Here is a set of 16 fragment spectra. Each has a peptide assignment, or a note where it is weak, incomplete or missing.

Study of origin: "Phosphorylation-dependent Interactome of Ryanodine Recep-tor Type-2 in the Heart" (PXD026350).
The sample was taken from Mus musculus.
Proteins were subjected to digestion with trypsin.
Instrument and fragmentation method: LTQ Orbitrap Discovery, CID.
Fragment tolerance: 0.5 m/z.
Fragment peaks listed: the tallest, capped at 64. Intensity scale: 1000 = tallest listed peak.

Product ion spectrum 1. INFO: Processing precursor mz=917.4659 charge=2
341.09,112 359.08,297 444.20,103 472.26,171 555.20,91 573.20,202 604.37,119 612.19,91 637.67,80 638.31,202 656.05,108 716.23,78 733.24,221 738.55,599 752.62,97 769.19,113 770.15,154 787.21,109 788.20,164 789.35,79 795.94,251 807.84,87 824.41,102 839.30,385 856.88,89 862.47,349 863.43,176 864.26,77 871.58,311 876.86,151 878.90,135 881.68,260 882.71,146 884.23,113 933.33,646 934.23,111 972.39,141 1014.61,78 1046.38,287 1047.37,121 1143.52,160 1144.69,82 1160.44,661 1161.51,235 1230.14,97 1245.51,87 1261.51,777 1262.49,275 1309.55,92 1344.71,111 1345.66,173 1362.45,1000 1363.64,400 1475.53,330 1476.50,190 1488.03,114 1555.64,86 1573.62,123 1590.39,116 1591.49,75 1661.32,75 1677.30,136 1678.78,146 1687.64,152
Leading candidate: (+57.02)-VSDLTTNLAEEEEKAK
Probability correct: 0.85
Fragment assignments:
341.09 → b3-H2O
359.08 → b3
444.20 → a4
472.26 → b4
555.20 → b5-H2O
573.20 → b5
716.23 → y6-NH3
733.24 → y6
738.55 → y13^2
770.15 → b7-H2O
788.20 → b7
789.35 → b7 iso1
795.94 → y14^2
839.30 → y15^2
862.47 → y7
863.43 → y7 iso1
884.23 → b8-NH3
933.33 → y8
934.23 → y8 iso1
972.39 → b9
1046.38 → y9
1047.37 → y9 iso1
1160.44 → y10
1161.51 → y10 iso1
1261.51 → y11
1262.49 → y11 iso1
1362.45 → y12
1363.64 → y12 iso1
1475.53 → y13
1476.50 → y13 iso1
1573.62 → y14-NH3
1687.64 → b15

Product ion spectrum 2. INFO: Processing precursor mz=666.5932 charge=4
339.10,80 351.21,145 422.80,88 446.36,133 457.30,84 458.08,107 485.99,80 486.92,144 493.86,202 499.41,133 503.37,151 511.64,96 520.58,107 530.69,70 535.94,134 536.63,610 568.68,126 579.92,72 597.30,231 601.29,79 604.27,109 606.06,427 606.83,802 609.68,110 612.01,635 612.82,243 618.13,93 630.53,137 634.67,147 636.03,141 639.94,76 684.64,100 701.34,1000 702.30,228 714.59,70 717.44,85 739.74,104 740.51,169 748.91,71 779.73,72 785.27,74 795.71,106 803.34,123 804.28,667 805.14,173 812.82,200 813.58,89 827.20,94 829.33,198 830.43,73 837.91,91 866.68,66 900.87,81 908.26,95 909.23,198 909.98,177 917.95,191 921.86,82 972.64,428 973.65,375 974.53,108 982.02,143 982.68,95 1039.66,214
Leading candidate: unknown

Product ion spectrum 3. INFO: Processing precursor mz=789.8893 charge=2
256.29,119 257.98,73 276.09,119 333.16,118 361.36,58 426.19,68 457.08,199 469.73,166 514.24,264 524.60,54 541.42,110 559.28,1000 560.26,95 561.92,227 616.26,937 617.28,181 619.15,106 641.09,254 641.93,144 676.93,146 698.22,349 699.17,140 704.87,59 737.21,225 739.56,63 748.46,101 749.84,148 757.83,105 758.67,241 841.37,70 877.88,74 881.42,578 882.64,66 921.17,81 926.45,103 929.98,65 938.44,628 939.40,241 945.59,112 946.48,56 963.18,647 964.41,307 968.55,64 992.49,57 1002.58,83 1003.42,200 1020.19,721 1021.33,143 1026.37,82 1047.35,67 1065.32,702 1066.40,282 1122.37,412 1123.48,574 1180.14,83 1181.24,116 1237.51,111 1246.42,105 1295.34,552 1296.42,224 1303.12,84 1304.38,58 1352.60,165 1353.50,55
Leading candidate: ILDDPSPPQPGEE(+57.02)K
Probability correct: 0.35
Alternative assignments: ILDDPSPPQPGE(+57.02)EK (0.20); (+57.02)-ILDDPSPPQPGEEK (0.05); ILDD(+57.02)PSPPQPGEEK (0.05)
Fragment assignments under the best match:
333.16 → y2
457.08 → b4
469.73 → y8^2
561.92 → y10^2
616.26 → y5
617.28 → y5 iso1
619.15 → y11^2
641.09 → b6
676.93 → y12^2
841.37 → y7
938.44 → y8
939.40 → y8 iso1
963.18 → b9
1122.37 → y10
1237.51 → y11
1246.42 → b12
1352.60 → y12
1353.50 → y12 iso1

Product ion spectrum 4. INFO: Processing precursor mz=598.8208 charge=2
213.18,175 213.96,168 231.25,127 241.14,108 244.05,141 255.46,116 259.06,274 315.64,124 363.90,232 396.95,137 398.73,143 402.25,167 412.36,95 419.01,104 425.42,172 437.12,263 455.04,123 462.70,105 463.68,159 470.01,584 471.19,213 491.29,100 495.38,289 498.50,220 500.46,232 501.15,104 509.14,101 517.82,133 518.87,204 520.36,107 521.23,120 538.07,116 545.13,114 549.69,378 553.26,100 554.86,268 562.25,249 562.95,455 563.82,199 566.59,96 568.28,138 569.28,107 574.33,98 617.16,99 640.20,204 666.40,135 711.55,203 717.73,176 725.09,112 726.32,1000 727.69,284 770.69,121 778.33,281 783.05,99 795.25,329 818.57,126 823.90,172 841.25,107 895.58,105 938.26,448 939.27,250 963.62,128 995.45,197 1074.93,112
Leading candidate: (+57.02)-SNPDPKVPASK
Probability correct: 0.60
Fragment assignments:
259.06 → b2
363.90 → y7^2
402.25 → y4
470.01 → y9^2
501.15 → y5
568.28 → b5
726.32 → y7
778.33 → b7-NH3
795.25 → b7
841.25 → y8
938.26 → y9
939.27 → y9 iso1

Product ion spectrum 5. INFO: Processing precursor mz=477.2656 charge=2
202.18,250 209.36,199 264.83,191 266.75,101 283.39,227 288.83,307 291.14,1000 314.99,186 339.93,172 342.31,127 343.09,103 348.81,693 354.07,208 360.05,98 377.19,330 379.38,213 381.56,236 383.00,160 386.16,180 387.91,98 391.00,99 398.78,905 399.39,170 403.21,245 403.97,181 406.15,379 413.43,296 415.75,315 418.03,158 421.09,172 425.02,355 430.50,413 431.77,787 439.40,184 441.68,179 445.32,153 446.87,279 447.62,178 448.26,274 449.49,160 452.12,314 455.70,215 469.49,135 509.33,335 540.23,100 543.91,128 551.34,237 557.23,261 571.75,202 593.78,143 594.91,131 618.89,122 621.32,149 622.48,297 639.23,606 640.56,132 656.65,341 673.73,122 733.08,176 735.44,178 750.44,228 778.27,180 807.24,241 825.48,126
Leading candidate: SNIH(+57.02)LQGK
Probability correct: 0.65
Fragment assignments:
202.18 → b2
377.19 → y6^2
445.32 → y4
509.33 → b4
622.48 → b5
639.23 → y5
750.44 → b6

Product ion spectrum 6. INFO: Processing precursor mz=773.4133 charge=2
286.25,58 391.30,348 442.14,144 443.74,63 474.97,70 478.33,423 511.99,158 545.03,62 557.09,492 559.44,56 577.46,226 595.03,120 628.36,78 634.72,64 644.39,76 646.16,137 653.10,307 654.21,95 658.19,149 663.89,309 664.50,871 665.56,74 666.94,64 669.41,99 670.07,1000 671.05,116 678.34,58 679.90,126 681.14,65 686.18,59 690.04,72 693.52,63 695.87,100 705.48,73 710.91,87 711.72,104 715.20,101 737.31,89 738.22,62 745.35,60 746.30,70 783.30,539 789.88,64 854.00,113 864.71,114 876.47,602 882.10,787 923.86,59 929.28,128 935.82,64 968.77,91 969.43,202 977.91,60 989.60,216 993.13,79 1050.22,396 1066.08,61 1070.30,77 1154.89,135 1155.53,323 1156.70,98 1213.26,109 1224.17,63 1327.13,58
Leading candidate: (+57.02)-VGDDLILVSVSSER
Probability correct: 0.75
Fragment assignments:
391.30 → y3
478.33 → y4
557.09 → b5
577.46 → y5
646.16 → y6-H2O
664.50 → y6
665.56 → y6 iso1
666.94 → y12^2
670.07 → b6
671.05 → b6 iso1
745.35 → y7-H2O
746.30 → y7-NH3
783.30 → b7
876.47 → y8
969.43 → b9
989.60 → y9
1155.53 → b11
1156.70 → b11 iso1

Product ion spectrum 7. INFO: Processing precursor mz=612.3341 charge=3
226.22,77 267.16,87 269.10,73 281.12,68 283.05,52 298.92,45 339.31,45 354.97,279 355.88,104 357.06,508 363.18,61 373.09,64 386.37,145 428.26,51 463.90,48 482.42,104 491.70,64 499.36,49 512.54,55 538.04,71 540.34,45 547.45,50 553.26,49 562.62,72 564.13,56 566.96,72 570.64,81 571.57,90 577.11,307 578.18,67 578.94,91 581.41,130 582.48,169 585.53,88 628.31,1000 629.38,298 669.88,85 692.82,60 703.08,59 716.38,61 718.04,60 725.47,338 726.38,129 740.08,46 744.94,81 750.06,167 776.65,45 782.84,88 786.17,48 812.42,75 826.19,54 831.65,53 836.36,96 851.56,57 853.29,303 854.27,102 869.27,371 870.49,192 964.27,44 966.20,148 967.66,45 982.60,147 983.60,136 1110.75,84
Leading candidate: (+57.02)-RGDLEPQLGSPQQKPK
Probability correct: 0.65
Fragment assignments:
226.22 → y2-H2O
386.37 → b3
491.70 → y9^2
499.36 → b4
512.54 → b9^2
628.31 → y5 or b5
725.47 → y6 or y13^2
782.84 → y14^2
812.42 → y7
853.29 → b7
854.27 → b7 iso1
869.27 → y8
982.60 → y9
1110.75 → y10 or b10

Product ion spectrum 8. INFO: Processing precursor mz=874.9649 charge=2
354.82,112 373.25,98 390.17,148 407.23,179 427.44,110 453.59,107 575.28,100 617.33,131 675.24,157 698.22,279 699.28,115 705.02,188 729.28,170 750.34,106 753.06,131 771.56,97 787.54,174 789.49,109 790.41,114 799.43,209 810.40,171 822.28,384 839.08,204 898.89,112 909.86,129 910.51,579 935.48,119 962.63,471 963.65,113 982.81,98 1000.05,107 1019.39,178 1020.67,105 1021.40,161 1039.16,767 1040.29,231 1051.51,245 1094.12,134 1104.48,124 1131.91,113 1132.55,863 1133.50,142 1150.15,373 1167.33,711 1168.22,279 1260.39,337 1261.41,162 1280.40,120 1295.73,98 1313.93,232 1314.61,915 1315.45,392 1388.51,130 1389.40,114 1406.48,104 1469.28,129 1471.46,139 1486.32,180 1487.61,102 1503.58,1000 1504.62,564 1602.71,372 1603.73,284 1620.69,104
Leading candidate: (+57.02)-IRQGWTYGIQQDVK
Probability correct: 0.35
Fragment assignments:
617.33 → y5
698.22 → b5
699.28 → b5 iso1
787.54 → y7
799.43 → b6
962.63 → b7
963.65 → b7 iso1
1019.39 → b8
1051.51 → y9
1132.55 → b9
1133.50 → b9 iso1
1260.39 → b10
1261.41 → b10 iso1
1388.51 → b11
1389.40 → b11 iso1
1503.58 → b12
1504.62 → b12 iso1
1602.71 → b13
1603.73 → b13 iso1

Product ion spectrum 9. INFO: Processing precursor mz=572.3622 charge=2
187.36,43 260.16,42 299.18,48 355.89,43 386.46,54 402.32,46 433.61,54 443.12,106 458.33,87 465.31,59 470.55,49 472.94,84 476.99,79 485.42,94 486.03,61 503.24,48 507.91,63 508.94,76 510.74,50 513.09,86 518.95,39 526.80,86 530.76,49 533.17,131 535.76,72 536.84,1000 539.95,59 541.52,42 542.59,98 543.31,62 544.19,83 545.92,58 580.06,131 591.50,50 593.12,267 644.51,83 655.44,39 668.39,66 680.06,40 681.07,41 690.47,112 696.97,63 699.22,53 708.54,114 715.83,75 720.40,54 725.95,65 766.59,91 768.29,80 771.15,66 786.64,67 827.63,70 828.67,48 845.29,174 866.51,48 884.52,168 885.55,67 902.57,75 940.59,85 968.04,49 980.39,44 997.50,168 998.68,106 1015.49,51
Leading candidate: unassigned

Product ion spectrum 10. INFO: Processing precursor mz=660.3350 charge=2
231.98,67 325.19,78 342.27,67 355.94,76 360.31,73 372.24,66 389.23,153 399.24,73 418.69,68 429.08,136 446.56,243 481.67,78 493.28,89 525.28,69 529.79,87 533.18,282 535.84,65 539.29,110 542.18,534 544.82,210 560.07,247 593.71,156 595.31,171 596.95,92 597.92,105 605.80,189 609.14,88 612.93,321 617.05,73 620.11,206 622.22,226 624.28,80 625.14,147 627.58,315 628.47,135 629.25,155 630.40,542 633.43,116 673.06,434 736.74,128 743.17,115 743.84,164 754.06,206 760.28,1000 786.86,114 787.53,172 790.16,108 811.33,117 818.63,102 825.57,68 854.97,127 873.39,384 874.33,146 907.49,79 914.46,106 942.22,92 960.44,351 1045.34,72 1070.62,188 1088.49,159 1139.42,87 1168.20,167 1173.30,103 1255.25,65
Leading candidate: (+57.02)-SSQSLLNSGNQK
Probability correct: 0.70
Fragment assignments:
231.98 → b2
342.27 → b3-H2O
360.31 → b3
389.23 → y3
429.08 → b4-H2O or y4-NH3
533.18 → y5
535.84 → y10-H2O^2
542.18 → b5-H2O
544.82 → y10^2
560.07 → b5
629.25 → y6-H2O
673.06 → b6
760.28 → y7
873.39 → y8
914.46 → b9-NH3
960.44 → y9
1045.34 → b10
1088.49 → y10
1173.30 → b11

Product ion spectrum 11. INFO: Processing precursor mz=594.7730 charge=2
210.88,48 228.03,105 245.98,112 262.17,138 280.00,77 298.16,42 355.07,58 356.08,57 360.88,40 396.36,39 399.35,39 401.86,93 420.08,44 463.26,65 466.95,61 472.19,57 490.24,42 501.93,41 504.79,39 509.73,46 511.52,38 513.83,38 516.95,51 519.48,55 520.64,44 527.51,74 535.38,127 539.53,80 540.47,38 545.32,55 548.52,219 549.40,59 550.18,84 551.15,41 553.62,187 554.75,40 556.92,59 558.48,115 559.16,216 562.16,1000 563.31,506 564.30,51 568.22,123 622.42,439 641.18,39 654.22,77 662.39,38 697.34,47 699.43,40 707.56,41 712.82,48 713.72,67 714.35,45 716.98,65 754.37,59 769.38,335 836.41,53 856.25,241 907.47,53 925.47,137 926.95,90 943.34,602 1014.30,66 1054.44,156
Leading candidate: (+57.02)-STSSFSC(+57.02)LSR
Probability correct: 0.55
Fragment assignments:
228.03 → b2-H2O
245.98 → b2
262.17 → y2
420.08 → b4
535.38 → y4
622.42 → y5
654.22 → b6
769.38 → y6
856.25 → y7
925.47 → y8-H2O
943.34 → y8
1014.30 → b9

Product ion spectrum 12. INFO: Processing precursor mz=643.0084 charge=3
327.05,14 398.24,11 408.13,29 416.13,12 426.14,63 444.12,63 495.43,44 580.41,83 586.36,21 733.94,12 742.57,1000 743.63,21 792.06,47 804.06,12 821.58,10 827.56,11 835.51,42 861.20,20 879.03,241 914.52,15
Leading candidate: VASSVPVENFTIH(+57.02)GGLSR
Probability correct: 0.30
Fragment assignments:
426.14 → b5-H2O
444.12 → b5
495.43 → y13^3
586.36 → y16^3
742.57 → y13^2
792.06 → y14^2
835.51 → y15^2
879.03 → y16^2

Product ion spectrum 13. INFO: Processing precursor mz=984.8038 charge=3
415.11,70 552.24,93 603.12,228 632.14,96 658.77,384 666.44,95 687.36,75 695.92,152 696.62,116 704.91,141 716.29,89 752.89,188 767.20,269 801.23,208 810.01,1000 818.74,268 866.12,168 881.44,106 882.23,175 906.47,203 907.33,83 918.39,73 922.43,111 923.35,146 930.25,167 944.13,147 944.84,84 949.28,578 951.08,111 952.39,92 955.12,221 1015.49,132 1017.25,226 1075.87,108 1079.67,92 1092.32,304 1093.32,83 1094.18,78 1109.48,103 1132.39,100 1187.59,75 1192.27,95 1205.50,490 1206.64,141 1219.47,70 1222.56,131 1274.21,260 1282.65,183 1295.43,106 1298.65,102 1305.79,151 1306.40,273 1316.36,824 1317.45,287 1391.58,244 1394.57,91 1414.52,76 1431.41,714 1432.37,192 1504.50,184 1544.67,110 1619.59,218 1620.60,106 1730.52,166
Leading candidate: (+57.02)-QRPGQGLEWIGEIDPSDSYTNYNQK
Probability correct: 0.25
Alternative assignments: QRPGQGLE(+57.02)WIGEIDPSDSYTNYNQK (0.10)
Fragment assignments under the best match:
552.24 → y4
658.77 → y11^2
695.92 → b12-H2O^2
704.91 → b12^2
716.29 → y12^2
767.20 → y6
810.01 → b14-H2O^2
818.74 → b14^2
866.12 → y15^2
922.43 → y16^2
923.35 → b8
930.25 → y7
1015.49 → y17^2
1017.25 → y8
1079.67 → y18^2
1092.32 → b9-NH3
1109.48 → b9
1132.39 → y9
1205.50 → b10-NH3
1206.64 → b10-NH3 iso1
1219.47 → y10
1222.56 → b10
1282.65 → b22^2
1306.40 → y23^2
1316.36 → y11
1317.45 → y11 iso1
1394.57 → b24-H2O^2
1414.52 → y12-NH3
1431.41 → y12
1432.37 → y12 iso1
1544.67 → y13
1730.52 → y15

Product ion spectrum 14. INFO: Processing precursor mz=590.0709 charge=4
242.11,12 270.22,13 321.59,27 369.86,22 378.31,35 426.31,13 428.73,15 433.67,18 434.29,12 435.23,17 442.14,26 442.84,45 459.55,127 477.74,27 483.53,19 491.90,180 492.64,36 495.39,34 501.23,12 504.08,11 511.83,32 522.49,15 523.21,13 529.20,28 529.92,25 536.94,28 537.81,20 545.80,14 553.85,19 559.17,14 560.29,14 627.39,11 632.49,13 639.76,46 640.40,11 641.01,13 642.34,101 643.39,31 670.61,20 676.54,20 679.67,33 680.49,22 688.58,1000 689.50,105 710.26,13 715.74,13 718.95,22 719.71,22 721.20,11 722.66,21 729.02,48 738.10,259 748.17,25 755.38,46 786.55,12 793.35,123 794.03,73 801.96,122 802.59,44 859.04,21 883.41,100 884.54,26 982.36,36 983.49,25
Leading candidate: RLPQFLQVPSNHEH(+57.02)IEVTR
Probability correct: 0.40
Alternative assignments: RLPQFLQVPSNH(+57.02)EHIEVTR (0.20); RLPQFLQVPSNHE(+57.02)HIEVTR (0.15)
Fragment assignments under the best match:
321.59 → b5^2
378.31 → b6^2
459.55 → y11^3
491.90 → b8^2
639.76 → y10^2
642.34 → b5
643.39 → b5 iso1
688.58 → y11^2
738.10 → y12^2
755.38 → b6
801.96 → y13^2
883.41 → b7
884.54 → b7 iso1

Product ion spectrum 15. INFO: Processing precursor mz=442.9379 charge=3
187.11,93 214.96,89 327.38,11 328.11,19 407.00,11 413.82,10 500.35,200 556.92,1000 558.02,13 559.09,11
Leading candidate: TLLYGH(+57.02)AILLR
Probability correct: 0.35
Fragment assignments:
187.11 → a2
214.96 → b2
500.35 → y8^2
556.92 → y9^2

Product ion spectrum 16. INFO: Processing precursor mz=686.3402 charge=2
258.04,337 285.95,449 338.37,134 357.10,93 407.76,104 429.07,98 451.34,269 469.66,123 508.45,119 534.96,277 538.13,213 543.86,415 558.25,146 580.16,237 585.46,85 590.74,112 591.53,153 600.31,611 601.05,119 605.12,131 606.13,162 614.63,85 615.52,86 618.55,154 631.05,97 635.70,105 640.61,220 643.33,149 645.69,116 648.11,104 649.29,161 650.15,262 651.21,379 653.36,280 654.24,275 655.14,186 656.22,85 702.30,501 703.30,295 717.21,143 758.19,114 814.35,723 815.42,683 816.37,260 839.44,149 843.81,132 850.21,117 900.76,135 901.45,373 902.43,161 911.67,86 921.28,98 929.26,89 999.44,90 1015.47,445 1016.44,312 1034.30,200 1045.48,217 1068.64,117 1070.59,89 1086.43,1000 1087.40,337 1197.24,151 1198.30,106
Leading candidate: (+57.02)-DIANSPHELYR
Probability correct: 0.85
Fragment assignments:
258.04 → a2
285.95 → b2
357.10 → b3
407.76 → y6^2
451.34 → y3 or y7^2
508.45 → y8^2
543.86 → y9^2
558.25 → b5
580.16 → y4
600.31 → y10^2
717.21 → y5
814.35 → y6
901.45 → y7
902.43 → y7 iso1
921.28 → b8
1015.47 → y8
1016.44 → y8 iso1
1034.30 → b9
1086.43 → y9
1087.40 → y9 iso1